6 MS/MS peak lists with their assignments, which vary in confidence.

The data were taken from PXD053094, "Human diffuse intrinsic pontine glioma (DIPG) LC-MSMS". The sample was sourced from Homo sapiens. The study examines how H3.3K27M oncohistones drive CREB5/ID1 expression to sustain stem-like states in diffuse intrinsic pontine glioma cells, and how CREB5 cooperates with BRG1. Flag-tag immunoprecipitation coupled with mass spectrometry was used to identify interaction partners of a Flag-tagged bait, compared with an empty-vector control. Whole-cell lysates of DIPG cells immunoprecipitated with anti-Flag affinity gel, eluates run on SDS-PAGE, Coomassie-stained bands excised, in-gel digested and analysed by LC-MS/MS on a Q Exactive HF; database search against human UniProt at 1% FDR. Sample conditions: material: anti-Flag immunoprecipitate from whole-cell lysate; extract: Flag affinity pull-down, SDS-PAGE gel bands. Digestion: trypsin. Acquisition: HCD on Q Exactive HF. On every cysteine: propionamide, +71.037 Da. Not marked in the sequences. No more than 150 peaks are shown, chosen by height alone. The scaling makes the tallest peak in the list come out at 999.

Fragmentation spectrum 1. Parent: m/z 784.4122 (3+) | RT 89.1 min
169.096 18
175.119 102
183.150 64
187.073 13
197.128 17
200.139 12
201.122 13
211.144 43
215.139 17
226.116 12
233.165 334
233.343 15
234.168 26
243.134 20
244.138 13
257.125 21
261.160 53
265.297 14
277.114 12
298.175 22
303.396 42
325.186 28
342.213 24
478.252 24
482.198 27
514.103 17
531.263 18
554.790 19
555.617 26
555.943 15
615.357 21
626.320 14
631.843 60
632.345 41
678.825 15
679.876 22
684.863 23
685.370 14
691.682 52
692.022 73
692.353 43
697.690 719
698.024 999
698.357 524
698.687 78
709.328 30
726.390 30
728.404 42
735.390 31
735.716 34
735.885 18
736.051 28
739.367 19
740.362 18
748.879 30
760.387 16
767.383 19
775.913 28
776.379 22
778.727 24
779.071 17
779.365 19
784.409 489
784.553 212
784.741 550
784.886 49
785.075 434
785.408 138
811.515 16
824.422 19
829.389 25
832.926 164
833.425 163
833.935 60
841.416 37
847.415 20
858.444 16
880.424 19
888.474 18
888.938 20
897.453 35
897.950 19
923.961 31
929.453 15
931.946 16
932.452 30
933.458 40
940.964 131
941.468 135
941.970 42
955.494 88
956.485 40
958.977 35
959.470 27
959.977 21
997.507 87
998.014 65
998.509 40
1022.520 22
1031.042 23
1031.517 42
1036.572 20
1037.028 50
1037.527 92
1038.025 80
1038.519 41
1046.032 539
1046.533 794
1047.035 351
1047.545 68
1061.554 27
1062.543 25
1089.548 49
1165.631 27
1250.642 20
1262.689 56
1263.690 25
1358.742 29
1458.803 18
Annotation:
ion	m/z
y(1) +R	175.119
y(5)	615.357
y(7) +NE	858.444
y(8) +P	955.494
y(8)^2	478.252
y(10) +PI	1165.631
y(11) +P	1262.689
y(11)^2	631.843
y(13) +PV	1458.803
y(16)^2 +E(k)PA	897.453
y(17)^2 +S	940.964
y(18)^2 +L	997.507
y(19)^2 +P	1046.032
y(19)^3	697.690
y(20)^3 +I	735.390
b(2) +FI	261.160
b(10)	1089.548
y(3)-NH3	342.213
y(6)-H2O	726.390
y(7)-NH3	841.416
y(16)-NH3^2	888.938
y(17)-NH3^2	932.452
y(19)-H2O^2	1037.028
y(19)-NH3^2	1037.527
a(2)	233.165
prec-NH3^3	778.727
prec^3	784.409
int. PLS	298.175
int. IPN	325.186
a(2) 13C	234.168
y(11)^2 13C	632.345
y(19)^3 13C	698.024
y(19)^3 13C2	698.357
y(19)^3 13C3	698.687
prec^3 13C	784.741
prec^3 13C2	785.075
prec^3 13C3	785.408
y(16)^2 13C	897.950
y(17)^2 13C	941.468
y(17)^2 13C2	941.970
y(18)^2 13C	998.014
y(18)^2 13C2	998.509
y(19)-NH3^2 13C	1038.025
y(19)-NH3^2 13C2	1038.519
y(19)^2 13C	1046.533
y(19)^2 13C2	1047.035
y(19)^2 13C3	1047.545
y(11) 13C	1263.690
Sequence: FIPLSEPAPVPPIPNEQQLAR with a potassium ion in place of a proton (+37.956 Da) (unlocalised)
Chance of being right: 90%

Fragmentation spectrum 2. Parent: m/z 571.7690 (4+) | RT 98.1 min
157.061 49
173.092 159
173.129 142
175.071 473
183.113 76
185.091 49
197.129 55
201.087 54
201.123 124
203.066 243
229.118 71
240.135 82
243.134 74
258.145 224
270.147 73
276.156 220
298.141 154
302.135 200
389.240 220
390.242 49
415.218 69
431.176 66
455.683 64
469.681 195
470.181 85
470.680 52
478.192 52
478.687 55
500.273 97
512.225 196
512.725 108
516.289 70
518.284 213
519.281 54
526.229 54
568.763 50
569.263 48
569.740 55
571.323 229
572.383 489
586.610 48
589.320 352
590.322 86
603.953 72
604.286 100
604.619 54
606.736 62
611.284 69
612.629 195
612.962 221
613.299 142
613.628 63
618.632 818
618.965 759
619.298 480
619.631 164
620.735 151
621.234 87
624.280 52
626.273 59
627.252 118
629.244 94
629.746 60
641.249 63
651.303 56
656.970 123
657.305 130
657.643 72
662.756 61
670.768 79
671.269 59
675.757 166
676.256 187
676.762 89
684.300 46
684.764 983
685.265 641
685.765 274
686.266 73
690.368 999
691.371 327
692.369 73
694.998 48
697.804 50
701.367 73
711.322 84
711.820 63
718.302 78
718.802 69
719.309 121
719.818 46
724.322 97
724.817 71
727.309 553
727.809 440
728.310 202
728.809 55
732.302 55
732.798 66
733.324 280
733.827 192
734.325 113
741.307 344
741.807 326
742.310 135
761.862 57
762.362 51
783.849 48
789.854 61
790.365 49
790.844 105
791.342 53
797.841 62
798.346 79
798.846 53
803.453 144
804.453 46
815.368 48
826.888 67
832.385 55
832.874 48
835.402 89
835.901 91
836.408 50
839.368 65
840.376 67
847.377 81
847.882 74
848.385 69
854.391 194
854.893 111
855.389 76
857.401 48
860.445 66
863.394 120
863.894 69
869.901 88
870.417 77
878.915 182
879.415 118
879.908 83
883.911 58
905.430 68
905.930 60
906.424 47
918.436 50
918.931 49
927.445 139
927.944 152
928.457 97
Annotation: nothing assigned
Sequence: no peptide assigned

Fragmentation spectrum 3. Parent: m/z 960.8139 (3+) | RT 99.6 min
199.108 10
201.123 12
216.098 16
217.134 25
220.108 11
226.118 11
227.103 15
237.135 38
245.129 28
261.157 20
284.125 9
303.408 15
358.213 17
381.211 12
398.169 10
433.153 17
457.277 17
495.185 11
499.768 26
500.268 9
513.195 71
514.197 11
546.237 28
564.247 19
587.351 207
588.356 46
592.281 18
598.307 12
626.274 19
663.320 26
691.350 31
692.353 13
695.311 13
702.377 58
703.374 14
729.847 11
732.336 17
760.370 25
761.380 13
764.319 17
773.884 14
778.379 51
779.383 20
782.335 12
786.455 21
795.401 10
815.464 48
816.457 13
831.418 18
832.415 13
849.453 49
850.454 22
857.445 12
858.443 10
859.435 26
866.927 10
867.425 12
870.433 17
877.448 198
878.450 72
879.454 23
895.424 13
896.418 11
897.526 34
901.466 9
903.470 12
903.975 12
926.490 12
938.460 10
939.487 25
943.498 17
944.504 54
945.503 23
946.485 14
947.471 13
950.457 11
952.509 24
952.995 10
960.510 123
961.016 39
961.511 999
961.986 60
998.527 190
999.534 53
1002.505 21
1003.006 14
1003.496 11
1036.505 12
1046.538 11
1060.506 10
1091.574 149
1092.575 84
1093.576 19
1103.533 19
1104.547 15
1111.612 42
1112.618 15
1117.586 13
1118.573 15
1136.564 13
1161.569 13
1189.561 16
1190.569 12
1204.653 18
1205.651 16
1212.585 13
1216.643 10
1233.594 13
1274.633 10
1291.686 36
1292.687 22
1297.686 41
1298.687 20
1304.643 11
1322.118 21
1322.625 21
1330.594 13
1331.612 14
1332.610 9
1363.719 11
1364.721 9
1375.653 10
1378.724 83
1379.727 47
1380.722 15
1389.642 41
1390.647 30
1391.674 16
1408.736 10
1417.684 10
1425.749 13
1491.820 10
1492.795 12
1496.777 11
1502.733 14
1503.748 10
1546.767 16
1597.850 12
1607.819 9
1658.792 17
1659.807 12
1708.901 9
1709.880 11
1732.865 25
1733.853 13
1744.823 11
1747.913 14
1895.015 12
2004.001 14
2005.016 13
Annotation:
ion	m/z
y(5)	587.351
y(6) +D	702.377
y(7) +L	815.464
y(8) +E	944.504
y(9) +F	1091.574
y(10) +I	1204.653
y(11) +S	1291.686
y(12) +S	1378.724
y(13) +I	1491.820
y(18)	2004.001
y(18)^2	1002.505
b(5)	592.281
b(6) +V	691.350
b(7) +S	778.379
b(8) +V	877.448
b(10) +PE	1103.533
b(13) +GND	1389.642
b(14) +I	1502.733
y(4)-NH3^2	237.135
y(8)-H2O	926.490
y(14)-NH3^2	795.401
y(21)-NH3^2	1136.564
b(7)-H2O	760.370
b(8)-H2O	859.435
b(16)-H2O	1658.792
a(8)	849.453
prec-CH4SO^3	939.487
int. PT	199.108
int. IS	201.123
int. PE	227.103
int. PEG	284.125
int. PEGN	398.169
int. PEGND	513.195
int. PEGND 13C	514.197
y(5) 13C	588.356
b(6) 13C	692.353
y(6) 13C	703.374
b(7)-H2O 13C	761.380
b(7) 13C	779.383
a(8) 13C	850.454
b(8) 13C	878.450
b(8) 13C2	879.454
y(8) 13C	945.503
y(18)^2 13C	1003.006
y(9) 13C	1092.575
y(9) 13C2	1093.576
y(10) 13C	1205.651
y(11) 13C	1292.687
y(12) 13C	1379.727
y(12) 13C2	1380.722
b(13) 13C	1390.647
b(14) 13C	1503.748
b(16)-H2O 13C	1659.807
y(18) 13C	2005.016
Sequence: M(ox)VYS(-h2o)LVSVPEGNDISSIFELDPTTLR
Chance of being right: 65%
Other possibilities: M(ox)VYSLVS(-h2o)VPEGNDISSIFELDPTTLR, probability 20%
The fragments leave the site open.

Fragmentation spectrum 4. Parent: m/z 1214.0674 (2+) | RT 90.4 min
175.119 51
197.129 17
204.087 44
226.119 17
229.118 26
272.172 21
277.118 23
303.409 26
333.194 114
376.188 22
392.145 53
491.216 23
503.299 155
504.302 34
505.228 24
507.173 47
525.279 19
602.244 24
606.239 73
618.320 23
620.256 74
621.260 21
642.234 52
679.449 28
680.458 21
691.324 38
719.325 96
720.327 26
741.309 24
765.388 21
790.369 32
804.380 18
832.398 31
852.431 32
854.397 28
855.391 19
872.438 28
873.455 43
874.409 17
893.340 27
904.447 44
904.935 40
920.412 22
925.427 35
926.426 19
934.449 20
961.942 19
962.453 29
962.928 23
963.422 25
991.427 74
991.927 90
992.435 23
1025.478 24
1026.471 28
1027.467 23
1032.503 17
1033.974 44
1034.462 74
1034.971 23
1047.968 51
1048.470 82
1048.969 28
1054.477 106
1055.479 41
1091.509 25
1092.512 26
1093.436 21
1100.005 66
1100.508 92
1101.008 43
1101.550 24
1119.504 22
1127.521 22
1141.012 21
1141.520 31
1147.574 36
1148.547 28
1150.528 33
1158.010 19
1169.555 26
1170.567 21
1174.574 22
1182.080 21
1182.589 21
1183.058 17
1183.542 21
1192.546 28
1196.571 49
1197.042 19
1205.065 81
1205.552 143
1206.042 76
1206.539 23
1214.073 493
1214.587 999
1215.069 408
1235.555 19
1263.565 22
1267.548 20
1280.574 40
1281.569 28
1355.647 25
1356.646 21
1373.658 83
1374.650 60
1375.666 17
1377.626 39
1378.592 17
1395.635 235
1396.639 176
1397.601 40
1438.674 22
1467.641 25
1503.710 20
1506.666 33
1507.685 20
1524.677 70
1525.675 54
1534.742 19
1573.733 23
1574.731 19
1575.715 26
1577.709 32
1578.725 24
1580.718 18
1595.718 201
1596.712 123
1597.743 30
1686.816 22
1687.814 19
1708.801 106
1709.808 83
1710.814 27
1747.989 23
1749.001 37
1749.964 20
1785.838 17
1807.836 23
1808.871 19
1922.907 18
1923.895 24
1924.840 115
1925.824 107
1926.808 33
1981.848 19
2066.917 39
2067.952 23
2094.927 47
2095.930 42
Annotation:
ion	m/z
y(2) +WK	333.194
y(4) +GI	503.299
y(5) +D	618.320
y(6) +F	765.388
y(7) +S	852.431
y(10) +GTH	1147.574
y(12) +PE(na)	1395.635
y(13) +E	1524.677
y(14) +A	1595.718
y(15) +I	1708.801
y(16)^2 +V	904.447
y(17) +D	1922.907
y(17)^2	961.942
y(18)^2 +E	1026.471
y(19)^2 +F	1100.005
b(2) +ID	229.118
b(3) +F	376.188
b(4) +E	505.228
b(5) +D	620.256
b(6) +V	719.325
b(7) +I	832.398
b(9) +AE	1032.503
b(11) +PE(na)	1280.574
b(14) +GTH	1575.715
b(17) +SFD	1924.840
b(17)^2	962.928
b(18) +G	1981.848
b(18)^2	991.427
b(19) +I	2094.927
b(19)^2	1047.968
b(20)^2 +W	1141.012
y(12)-H2O	1377.626
y(12)-NH3	1378.592
y(13)-H2O	1506.666
y(14)-H2O	1577.709
y(19)-NH3^2	1091.509
b(5)-H2O	602.244
prec-H2O^2	1205.065
prec-NH3^2	1205.552
int. FE	277.118
int. DFE	392.145
int. FEDV	491.216
int. DFED	507.173
y(4) 13C	504.302
b(5) 13C	621.260
b(6) 13C	720.327
b(17)^2 13C	963.422
b(18)^2 13C	991.927
b(18)^2 13C2	992.435
b(19)^2 13C	1048.470
b(19)^2 13C2	1048.969
y(19)^2 13C	1100.508
y(19)^2 13C2	1101.008
b(20)^2 13C	1141.520
b(11) 13C	1281.569
y(12) 13C	1396.639
y(13) 13C	1525.675
y(14)-H2O 13C	1578.725
y(14) 13C	1596.712
y(15) 13C	1709.808
y(15) 13C2	1710.814
y(17) 13C	1923.895
b(19) 13C	2095.930
Sequence: IDFEDVIAEPEGTHSFDGIWK plus a sodium ion in place of a proton (+21.982 Da), site not determined
Chance of being right: 90%

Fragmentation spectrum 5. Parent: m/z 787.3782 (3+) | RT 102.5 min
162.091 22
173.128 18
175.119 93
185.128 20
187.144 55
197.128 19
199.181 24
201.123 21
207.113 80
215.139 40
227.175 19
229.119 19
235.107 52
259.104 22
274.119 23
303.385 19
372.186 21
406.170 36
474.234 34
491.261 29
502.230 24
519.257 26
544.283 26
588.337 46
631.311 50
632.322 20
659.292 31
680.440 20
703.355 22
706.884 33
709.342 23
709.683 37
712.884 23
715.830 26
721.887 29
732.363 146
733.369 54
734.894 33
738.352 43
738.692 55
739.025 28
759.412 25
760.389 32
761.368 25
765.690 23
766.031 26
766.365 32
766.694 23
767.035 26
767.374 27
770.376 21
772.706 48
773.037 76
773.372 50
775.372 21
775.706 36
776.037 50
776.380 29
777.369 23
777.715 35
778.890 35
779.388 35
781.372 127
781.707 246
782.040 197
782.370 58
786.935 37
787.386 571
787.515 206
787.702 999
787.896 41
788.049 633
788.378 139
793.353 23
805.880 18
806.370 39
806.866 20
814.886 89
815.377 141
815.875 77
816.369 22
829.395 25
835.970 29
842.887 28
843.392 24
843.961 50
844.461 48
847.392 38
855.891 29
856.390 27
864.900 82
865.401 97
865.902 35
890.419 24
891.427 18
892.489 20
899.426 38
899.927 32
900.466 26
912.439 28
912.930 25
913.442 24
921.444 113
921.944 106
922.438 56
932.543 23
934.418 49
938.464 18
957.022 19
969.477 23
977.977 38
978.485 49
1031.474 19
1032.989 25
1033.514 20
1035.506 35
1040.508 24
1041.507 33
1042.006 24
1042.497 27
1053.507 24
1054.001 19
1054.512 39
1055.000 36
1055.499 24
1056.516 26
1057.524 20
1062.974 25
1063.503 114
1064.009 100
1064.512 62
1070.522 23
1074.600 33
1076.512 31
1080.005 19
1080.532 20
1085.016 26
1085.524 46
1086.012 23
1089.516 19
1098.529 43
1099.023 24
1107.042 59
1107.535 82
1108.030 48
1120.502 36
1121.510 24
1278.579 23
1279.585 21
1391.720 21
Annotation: nothing assigned
Sequence: unknown

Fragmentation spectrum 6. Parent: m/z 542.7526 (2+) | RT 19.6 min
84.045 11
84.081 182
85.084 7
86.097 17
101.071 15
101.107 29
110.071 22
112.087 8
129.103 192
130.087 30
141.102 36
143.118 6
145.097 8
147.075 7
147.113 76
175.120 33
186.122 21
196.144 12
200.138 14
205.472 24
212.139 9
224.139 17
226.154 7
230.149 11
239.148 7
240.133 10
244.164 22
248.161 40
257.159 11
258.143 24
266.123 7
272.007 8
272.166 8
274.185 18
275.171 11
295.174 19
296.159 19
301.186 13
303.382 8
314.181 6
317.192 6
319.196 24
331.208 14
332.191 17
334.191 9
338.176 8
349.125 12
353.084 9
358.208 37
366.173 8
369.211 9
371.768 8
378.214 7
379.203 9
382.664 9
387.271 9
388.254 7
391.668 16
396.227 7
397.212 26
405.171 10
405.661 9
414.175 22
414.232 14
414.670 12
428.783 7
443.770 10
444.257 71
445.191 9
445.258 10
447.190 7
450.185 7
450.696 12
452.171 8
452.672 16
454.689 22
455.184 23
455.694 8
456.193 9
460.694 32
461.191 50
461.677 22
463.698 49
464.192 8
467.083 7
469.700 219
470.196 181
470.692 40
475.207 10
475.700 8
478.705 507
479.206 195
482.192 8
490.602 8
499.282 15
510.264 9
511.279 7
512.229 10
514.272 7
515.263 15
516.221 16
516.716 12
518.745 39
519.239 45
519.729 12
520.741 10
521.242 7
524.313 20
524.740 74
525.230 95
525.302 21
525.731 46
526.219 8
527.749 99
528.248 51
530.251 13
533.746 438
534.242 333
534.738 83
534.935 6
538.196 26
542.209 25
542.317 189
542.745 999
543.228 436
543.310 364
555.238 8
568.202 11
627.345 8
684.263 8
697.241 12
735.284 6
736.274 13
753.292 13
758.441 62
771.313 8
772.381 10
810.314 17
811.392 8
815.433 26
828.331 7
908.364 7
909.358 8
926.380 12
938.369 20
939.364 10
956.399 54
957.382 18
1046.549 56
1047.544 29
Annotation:
ion	m/z
y(1) +K	147.113
y(2) +Q	275.171
y(3) +I	388.254
y(4) +E(ca)	555.238
y(6) +SE	771.313
y(7)^2 +Q	450.185
y(8) +G	956.399
y(8)^2	478.705
b(2) +KG	186.122
b(3) +Q	314.181
b(5) +SE	530.251
b(6) +E(ca)	697.241
b(6)^2	349.125
b(7) +I	810.314
b(7)^2	405.661
b(8) +Q	938.369
b(8)^2	469.700
y(1)-H2O	129.103
y(1)-NH3	130.087
y(2)-H2O	257.159
y(2)-NH3	258.143
b(8)-H2O^2	460.694
b(8)-NH3^2	461.191
a(1)	101.107
prec-H2O^2	533.746
imm E-H2O	84.045
imm K-NH3	84.081
imm L/I	86.097
imm Q	101.071
imm K-NH3 13C	85.084
y(8)^2 13C	479.206
Sequence: KGQSEEIQK with a calcium ion in place of two protons (+37.947 Da) (unlocalised)
Chance of being right: 90%